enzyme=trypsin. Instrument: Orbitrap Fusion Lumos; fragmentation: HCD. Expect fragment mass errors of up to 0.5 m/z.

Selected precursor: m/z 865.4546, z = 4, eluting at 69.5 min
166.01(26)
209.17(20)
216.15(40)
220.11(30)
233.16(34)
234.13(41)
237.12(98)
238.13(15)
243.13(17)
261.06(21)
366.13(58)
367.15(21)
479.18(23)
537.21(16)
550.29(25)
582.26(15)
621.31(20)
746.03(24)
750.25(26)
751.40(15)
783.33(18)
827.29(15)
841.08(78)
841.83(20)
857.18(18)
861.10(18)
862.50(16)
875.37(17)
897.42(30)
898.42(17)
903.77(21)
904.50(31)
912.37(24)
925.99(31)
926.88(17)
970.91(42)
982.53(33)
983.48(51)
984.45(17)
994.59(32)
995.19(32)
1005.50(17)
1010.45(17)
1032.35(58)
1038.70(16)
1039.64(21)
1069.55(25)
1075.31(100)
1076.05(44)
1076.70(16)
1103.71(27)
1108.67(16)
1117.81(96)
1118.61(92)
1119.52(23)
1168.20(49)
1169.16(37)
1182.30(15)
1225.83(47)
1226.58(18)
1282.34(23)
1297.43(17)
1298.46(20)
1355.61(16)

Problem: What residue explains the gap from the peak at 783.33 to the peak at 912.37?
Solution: The distance between the peaks is 129.04, which fits the residue mass of glutamate (E), 129.04.

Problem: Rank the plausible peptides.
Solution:
1. VHELAAEFISKPQNLEILEGEKAEFVCSISK	firm

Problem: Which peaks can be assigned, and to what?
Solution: 209.17 -> a2, 216.15 -> y2-H2O, 234.13 -> y2, 237.12 -> b2, 366.13 -> b3, 367.15 -> b3 13C, 479.18 -> b4, 537.21 -> y5, 550.29 -> b5, 621.31 -> b6, 750.25 -> b7, 751.40 -> b7 13C, 783.33 -> y7, 827.29 -> y15^2+, 861.10 -> precursor-H2O^4+, 897.42 -> b8, 898.42 -> b8 13C, 903.77 -> b16^2+ or y24^3+, 912.37 -> y8, 970.91 -> y26^3+, 982.53 -> a9, 983.48 -> y9, 984.45 -> y9 13C, 994.59 -> y27^3+, 1005.50 -> y18^2+, 1010.45 -> b9, 1076.05 -> b29^3+, 1108.67 -> y20-H2O^2+, 1117.81 -> y20^2+, 1355.61 -> y24^2+